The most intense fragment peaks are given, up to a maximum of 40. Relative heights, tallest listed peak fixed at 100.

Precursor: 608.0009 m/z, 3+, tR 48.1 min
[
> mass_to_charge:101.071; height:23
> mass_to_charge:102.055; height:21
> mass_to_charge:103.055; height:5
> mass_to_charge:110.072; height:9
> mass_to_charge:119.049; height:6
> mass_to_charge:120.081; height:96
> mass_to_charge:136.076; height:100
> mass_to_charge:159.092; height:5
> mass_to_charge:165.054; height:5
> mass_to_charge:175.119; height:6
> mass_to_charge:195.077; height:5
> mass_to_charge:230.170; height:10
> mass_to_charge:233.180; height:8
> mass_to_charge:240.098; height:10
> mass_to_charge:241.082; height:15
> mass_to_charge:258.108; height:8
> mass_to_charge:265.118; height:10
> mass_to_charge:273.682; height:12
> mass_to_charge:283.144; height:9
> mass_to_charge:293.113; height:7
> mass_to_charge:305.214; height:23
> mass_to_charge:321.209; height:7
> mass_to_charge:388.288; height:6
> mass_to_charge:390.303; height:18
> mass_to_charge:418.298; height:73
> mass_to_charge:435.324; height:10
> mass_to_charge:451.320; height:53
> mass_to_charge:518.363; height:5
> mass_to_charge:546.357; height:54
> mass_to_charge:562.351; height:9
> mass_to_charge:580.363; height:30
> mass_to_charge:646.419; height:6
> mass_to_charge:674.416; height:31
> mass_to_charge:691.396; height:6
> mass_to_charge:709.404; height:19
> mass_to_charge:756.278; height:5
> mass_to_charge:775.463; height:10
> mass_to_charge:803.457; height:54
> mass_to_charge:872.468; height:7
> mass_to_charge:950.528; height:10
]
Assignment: [+304.2071]-LQQEFYEEK[+304.2071]
Confidence: 99%
Other candidates: -
Modified residues: a TMTpro tag on the N-terminus and a TMTpro tag on K9
Molecular formula: C71[13C]14H130N14[15N]4O25
Mass error: +0.2 ppm
Bonds covered: 8 of 8
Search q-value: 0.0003
Source protein: B-cell CLL/lymphoma 9 protein (BCL9, O00512)
Location: 475-483
Organism: Homo sapiens
Measured neutral mass: 1820.981 Da
Identified fragments:
y1 451.320
y2 580.363
y3 709.404
y4 872.468
b1 418.298
b2 546.357
b3 674.416
b4 803.457
b5 950.528
y2-H2O 562.351
y3-H2O 691.396
a1 390.303
a2 518.363
a3 646.419
a4 775.463
int. QE-H2O 240.098
int. QE 258.108
int. YE-CO 265.118
int. YE 293.113
imm. Q 101.071
imm. E 102.055
imm. F 120.081
imm. Y 136.076
intact tag 305.214

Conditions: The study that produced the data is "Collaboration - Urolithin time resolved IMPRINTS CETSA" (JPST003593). Sample from Homo sapiens. Sample conditions: strain: HEK293; material: cells; fraction: 8. Cleaved with trypsin. Instrument = Q Exactive; fragmentation = HCD.